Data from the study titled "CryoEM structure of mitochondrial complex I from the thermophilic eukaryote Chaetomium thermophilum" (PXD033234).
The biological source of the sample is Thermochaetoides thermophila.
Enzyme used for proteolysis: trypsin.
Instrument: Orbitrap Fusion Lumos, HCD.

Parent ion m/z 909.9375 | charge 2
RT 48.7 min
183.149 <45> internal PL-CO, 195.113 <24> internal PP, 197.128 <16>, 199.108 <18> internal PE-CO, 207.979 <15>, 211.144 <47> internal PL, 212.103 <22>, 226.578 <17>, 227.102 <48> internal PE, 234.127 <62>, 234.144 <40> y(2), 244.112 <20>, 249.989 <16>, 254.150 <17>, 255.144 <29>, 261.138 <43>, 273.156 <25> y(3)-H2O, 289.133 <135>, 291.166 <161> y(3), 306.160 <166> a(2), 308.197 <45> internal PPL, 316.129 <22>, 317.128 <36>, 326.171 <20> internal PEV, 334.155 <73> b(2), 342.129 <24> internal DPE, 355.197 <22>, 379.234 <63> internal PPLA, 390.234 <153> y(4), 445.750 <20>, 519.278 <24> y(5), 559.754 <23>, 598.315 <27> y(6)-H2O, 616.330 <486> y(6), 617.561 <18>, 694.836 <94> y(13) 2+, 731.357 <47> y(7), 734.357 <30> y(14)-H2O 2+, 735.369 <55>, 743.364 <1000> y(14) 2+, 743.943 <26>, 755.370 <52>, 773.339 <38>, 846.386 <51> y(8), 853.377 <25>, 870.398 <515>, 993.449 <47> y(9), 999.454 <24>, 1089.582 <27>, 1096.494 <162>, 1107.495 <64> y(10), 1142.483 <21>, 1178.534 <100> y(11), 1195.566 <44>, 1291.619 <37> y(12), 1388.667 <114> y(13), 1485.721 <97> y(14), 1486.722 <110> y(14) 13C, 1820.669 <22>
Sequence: WFPPLANFDDPEVGSK
Conf.: 99%
Modifications: none
Monoisotopic mass: 1817.8625 Da
Precursor error: -1.1 ppm
Share of listed intensity explained: 68%
From protein: Serum paraoxonase/arylesterase-like protein (CTHT_0068650, G0SH45)
Protein positions: 83-98
Species: Chaetomium thermophilum
Measured neutral mass: 1817.860 Da